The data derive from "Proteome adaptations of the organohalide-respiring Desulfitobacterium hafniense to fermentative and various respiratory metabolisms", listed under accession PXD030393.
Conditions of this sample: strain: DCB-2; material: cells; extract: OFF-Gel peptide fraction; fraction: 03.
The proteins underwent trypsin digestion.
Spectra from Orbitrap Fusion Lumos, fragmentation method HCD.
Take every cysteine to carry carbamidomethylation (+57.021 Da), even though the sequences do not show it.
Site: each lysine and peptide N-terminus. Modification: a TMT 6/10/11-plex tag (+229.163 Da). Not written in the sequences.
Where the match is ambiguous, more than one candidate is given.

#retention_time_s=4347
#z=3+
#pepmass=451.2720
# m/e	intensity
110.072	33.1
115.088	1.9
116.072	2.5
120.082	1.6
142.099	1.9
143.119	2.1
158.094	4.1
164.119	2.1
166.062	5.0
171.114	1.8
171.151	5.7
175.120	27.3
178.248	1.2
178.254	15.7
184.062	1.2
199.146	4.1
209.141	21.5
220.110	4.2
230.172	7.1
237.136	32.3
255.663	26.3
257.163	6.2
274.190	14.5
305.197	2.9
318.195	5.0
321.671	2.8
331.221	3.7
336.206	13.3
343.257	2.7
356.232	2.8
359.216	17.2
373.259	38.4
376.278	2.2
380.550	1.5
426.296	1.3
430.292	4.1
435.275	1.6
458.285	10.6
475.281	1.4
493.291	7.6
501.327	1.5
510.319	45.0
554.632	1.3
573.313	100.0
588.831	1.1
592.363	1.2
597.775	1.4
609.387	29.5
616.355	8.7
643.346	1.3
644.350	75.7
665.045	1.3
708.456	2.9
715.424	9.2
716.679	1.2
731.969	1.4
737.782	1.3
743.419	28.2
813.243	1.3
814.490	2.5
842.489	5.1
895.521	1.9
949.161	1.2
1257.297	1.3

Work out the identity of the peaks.
175.120 y1 +R | 274.190 y2 +V | 373.259 y3 +V | 510.319 y4 +H | 255.663 y4++ | 609.387 y5 +V | 305.197 y5++ | 708.456 y6 +V | 359.216 b1 +E | 458.285 b2 +V | 573.313 b3 +D | 644.350 b4 +A | 743.419 b5 +V | 842.489 b6 +V | 158.094 y1-NH3 | 257.163 y2-NH3 | 356.232 y3-NH3 | 493.291 y4-NH3 | 592.363 y5-NH3 | 331.221 a1 | 430.292 a2 | 616.355 a4 | 715.424 a5 | 814.490 a6 | 143.119 AV-CO internal | 171.114 AV internal | 171.151 VV-CO internal | 199.146 VV internal | 209.141 VH-CO internal | 237.136 VH internal | 336.206 VVH internal | 435.275 VVHV internal | 110.072 H immonium | 230.172 tag ion

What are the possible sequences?
EVDAVVHVVR
Estimated confidence: very high, 99%
Lower-ranked matches: nothing close

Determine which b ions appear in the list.
b1, b2, b3, b4, b5 and b6.

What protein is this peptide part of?
Ribosome-binding ATPase YchF (ychF, B8G0J5), residues 96 to 105.

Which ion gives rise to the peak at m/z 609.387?
You are looking at y5 at m/z 609.387, which corresponds to the last 5 residues (VHVVR), charge 1+.